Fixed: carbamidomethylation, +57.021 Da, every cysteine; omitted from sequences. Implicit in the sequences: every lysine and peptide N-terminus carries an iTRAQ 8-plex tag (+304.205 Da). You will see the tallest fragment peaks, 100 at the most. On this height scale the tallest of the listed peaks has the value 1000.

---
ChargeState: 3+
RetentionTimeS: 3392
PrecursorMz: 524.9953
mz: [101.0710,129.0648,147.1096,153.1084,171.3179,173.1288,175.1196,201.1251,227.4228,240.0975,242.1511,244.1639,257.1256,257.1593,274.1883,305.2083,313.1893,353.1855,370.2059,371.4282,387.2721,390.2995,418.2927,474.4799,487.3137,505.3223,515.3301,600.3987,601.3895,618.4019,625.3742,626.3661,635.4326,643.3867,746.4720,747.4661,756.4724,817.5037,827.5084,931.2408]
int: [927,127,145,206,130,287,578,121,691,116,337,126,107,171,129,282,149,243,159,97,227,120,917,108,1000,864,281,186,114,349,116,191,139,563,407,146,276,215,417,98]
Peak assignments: {"y1": 175.1196, "y2": 274.1883, "y3": 387.2721, "y4": 515.3301, "y5": 643.3867, "y6": 756.4724, "y7": 827.5084, "b1": 418.2927, "b2": 505.3223, "b3": 618.4019, "b4": 746.4720, "b5": 817.5037, "y2-NH3": 257.1593, "y5-NH3": 626.3661, "b2-H2O": 487.3137, "b3-H2O": 600.3987, "a1": 390.2995, "internal SL-CO": 173.1288, "internal SL": 201.1251, "internal LQ": 242.1511, "internal QQ": 257.1256, "internal LQA": 313.1893, "internal IQQ": 370.2059, "immonium Q": 101.0710}
Peptide call: ISLQAIQQLVR
Est. probability: 0.99
Mods: only the fixed ones; Formula: C63[13C]7H125N20[15N]O19; Calculated monoisotopic mass: 1571.9666 Da; Mass error: -1.6 ppm; Intensity explained: 76%; Cleavages seen: 10 of 10; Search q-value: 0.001; Residues whose order the peaks leave open: none

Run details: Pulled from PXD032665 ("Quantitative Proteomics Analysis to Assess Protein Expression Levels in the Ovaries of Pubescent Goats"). Source species: Capra hircus. Peptides were produced with trypsin as the protease. Spectra from Q Exactive HF.